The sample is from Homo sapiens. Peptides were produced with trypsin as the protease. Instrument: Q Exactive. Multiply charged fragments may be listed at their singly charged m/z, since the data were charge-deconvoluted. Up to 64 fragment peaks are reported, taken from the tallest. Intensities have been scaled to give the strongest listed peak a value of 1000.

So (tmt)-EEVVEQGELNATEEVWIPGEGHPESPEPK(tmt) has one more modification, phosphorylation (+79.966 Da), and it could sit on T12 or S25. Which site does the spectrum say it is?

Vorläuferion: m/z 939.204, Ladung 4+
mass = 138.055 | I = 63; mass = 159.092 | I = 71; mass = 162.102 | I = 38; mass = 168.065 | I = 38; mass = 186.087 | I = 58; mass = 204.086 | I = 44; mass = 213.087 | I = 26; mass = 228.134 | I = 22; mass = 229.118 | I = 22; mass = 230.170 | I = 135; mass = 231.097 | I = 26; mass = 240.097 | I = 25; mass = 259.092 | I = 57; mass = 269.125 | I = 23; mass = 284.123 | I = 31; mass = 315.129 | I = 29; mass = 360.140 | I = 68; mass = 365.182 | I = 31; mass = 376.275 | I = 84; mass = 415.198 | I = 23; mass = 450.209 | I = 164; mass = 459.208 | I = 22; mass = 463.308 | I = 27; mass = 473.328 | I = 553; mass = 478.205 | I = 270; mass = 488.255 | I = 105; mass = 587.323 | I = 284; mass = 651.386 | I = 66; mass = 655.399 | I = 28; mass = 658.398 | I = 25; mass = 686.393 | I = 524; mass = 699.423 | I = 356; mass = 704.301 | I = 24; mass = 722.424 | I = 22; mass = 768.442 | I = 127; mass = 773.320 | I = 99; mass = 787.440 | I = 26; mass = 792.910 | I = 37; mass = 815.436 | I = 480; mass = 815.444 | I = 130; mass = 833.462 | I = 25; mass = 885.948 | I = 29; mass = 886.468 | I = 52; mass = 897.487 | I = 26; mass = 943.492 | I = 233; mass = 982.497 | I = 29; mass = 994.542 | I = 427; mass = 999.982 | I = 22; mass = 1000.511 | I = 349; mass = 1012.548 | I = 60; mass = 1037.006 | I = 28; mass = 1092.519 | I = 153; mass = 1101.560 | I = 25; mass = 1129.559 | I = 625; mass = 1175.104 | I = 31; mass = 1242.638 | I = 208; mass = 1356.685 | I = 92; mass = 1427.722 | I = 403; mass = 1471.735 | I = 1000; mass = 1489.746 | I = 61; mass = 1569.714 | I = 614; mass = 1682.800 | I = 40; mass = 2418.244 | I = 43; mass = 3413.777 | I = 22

The modified residue is S25: (tmt)-EEVVEQGELNATEEVWIPGEGHPES(ph)PEPK(tmt). Putting the modification on S25 matches y7 at 1092.519, y12 at 1569.714 and y13 at 1682.800; putting it on T12 does not.

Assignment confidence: 99%
Interpreted peaks: {"376.275": "y1 +K(tmt)", "473.328": "y2 +P", "699.423": "y4 +PE", "1092.519": "y7 +PES(ph)", "1569.714": "y12", "1682.800": "y13 +I", "488.255": "b2 +(tmt)-EE", "587.323": "b3 +V", "686.393": "b4 +V", "815.436": "b5 +E", "943.492": "b6 +Q", "1000.511": "b7 +G", "1129.559": "b8 +E", "1242.638": "b9 +L", "1356.685": "b10 +N", "1427.722": "b11 +A", "768.442": "y5-98", "897.487": "y6-98", "994.542": "y7-98", "1471.735": "y12-98", "792.910": "y13-98(2+)", "885.948": "y14-98(2+)", "982.497": "b7-18", "658.398": "a4", "787.440": "a5", "1101.560": "a8", "186.087": "internal-QG", "213.087": "internal-TE-18", "228.134": "internal-LN", "229.118": "internal-EV", "231.097": "internal-TE", "259.092": "internal-EE", "284.123": "internal-PGE", "315.129": "internal-EQG", "360.140": "internal-TEE", "415.198": "internal-EVW", "459.208": "internal-TEEV", "478.205": "internal-PGEGH", "159.092": "Imm-W", "230.170": "cleaved tag"}